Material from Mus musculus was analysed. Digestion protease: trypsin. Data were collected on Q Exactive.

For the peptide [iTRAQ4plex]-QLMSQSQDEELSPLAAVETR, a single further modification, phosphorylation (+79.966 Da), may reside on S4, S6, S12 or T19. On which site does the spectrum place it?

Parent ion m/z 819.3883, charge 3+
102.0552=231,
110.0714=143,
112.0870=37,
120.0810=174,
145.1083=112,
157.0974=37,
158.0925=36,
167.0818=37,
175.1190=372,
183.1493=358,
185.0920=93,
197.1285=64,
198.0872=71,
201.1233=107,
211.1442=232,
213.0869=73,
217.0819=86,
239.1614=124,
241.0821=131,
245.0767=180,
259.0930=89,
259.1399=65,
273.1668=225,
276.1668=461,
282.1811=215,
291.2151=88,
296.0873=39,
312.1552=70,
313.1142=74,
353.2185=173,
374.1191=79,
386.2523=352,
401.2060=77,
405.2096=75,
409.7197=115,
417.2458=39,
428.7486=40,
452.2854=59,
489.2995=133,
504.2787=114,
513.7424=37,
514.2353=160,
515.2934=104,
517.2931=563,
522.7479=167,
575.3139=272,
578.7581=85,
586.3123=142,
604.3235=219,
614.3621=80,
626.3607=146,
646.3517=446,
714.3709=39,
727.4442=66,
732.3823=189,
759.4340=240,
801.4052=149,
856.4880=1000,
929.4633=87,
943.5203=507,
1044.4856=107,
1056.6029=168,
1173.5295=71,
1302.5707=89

Fits S6, not S4: b4 at 604.3235 and b5 at 732.3823. The signal assigned to y9 at 943.5203 and y10 at 1056.6029 is compatible with S6 and not with S12. S6 accounts for y2 at 276.1668, y8 at 856.4880 and y9 at 943.5203, which T19 cannot do. Answer: S6 ([iTRAQ4plex]-QLMSQS[Phospho]QDEELSPLAAVETR).

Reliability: very strong, 99%
Fragment annotation:
y1 175.12
y2 276.17
y3 405.21
y4 504.28
y5 575.31
y6 646.35
y7 759.43
y8 856.49
y8^2+ 428.75
y9 943.52
y10 1056.60
b1 273.17
b2 386.25
b3 517.29
b4 604.32
b5 732.38
y1-17 158.09
y2-17 259.14
b4-18 586.31
b5-18 714.37
b6-98 801.41
b7-98 929.46
b8-98 1044.49
b9-98 1173.53
b10-98 1302.57
a3 489.30
internal-SP-28 157.10
internal-SP-18 167.08
internal-PL-28 183.15
internal-SP 185.09
internal-LS 201.12
internal-PL 211.14
internal-DE-28 217.08
internal-EE-18 241.08
internal-DE 245.08
internal-EE 259.09
internal-PLA 282.18
internal-PLAA 353.22
internal-DEE 374.12
internal-AVET 401.21
internal-PLAAV 452.29
imm E 102.06
imm R-17 112.09
intact tag 145.11